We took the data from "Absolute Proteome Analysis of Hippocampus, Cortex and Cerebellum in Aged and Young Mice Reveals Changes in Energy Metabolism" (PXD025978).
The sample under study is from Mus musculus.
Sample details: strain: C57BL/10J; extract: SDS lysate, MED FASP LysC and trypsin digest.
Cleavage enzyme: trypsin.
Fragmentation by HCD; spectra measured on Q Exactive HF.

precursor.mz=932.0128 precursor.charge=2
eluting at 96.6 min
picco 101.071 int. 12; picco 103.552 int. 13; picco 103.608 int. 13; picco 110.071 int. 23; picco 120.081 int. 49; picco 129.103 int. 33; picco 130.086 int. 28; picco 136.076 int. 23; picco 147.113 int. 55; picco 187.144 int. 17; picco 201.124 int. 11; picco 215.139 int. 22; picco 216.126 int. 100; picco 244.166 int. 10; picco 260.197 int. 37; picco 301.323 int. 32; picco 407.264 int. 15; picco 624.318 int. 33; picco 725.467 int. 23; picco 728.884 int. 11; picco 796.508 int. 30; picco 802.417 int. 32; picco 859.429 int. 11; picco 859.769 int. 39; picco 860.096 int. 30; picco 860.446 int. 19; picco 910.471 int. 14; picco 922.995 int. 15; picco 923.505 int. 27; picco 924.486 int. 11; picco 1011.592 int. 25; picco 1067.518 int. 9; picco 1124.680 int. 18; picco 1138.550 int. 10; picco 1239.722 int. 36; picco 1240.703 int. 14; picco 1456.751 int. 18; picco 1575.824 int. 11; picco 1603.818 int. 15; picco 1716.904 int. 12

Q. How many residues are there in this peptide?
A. The peptide is 17 residues long.

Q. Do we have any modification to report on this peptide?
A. No modifications to list.

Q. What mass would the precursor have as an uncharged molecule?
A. By the relation M = (m/z − 1.00728) × 2, M is 1862.011 Da.

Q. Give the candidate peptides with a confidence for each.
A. TLLARAVASQLDCNFLK
Reliability: 99%
Close rivals: -

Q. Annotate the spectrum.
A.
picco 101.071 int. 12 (imm Q); picco 103.552 int. 13 (none); picco 103.608 int. 13 (none); picco 110.071 int. 23 (none); picco 120.081 int. 49 (imm F); picco 129.103 int. 33 (y(1)-H2O); picco 130.086 int. 28 (y(1)-NH3); picco 136.076 int. 23 (none); picco 147.113 int. 55 (y(1)); picco 187.144 int. 17 (a(2)); picco 201.124 int. 11 (none); picco 215.139 int. 22 (b(2)); picco 216.126 int. 100 (none); picco 244.166 int. 10 (none); picco 260.197 int. 37 (y(2)); picco 301.323 int. 32 (none); picco 407.264 int. 15 (y(3)); picco 624.318 int. 33 (y(5)); picco 725.467 int. 23 (b(7)); picco 728.884 int. 11 (b(14)++); picco 796.508 int. 30 (b(8)); picco 802.417 int. 32 (b(15)++); picco 859.429 int. 11 (none); picco 859.769 int. 39 (none); picco 860.096 int. 30 (none); picco 860.446 int. 19 (none); picco 910.471 int. 14 (none); picco 922.995 int. 15 (none); picco 923.505 int. 27 (parent-NH3++); picco 924.486 int. 11 (none); picco 1011.592 int. 25 (b(10)); picco 1067.518 int. 9 (y(9)); picco 1124.680 int. 18 (b(11)); picco 1138.550 int. 10 (y(10)); picco 1239.722 int. 36 (none); picco 1240.703 int. 14 (none); picco 1456.751 int. 18 (b(14)); picco 1575.824 int. 11 (a(15)); picco 1603.818 int. 15 (b(15)); picco 1716.904 int. 12 (b(16))

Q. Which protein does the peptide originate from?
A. 26S proteasome regulatory subunit 10B (Psmc6, P62334), residues 181 to 197.

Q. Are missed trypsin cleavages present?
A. 1 in total, after R5.

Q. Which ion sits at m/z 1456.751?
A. What appears at m/z 1456.751 is b(14), namely the first 14 residues (TLLARAVASQLDCN), charge 1+.